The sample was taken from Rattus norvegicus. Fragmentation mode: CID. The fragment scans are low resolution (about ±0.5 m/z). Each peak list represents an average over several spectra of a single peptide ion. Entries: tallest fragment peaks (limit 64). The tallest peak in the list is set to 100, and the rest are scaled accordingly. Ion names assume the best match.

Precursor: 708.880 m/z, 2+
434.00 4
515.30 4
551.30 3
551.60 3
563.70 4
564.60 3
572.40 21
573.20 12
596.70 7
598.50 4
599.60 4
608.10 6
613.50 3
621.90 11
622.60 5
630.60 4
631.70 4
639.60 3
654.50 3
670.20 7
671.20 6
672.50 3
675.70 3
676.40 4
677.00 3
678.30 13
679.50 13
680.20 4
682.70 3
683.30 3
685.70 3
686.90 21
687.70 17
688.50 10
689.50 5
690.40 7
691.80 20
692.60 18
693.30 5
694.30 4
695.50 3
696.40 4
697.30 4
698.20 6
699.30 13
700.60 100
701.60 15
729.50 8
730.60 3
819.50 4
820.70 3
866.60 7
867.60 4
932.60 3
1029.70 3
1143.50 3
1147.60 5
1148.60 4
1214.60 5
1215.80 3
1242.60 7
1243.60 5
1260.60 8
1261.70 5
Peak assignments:
mz,ion
551.30,y4
819.50,y6 +MH
932.60,y7 +L
1147.60,y9 +NT
1260.60,y10 +I
598.50,b5
729.50,b6 +M
866.60,b7 +H
1029.70,b8 +Y
1143.50,b9 +N
572.40,b9++
621.90,b10++ or y10-H2O++
730.60,b6 M+1
867.60,b7 M+1
1148.60,y9 M+1
1261.70,y10 M+1
Candidates: {"RINTLMHYNVR": 0.99}
Molecular formula: C61H101N21O16S
Share of listed intensity explained: 19%
Order not fixed by the main ion series: N3-T4, V10-R11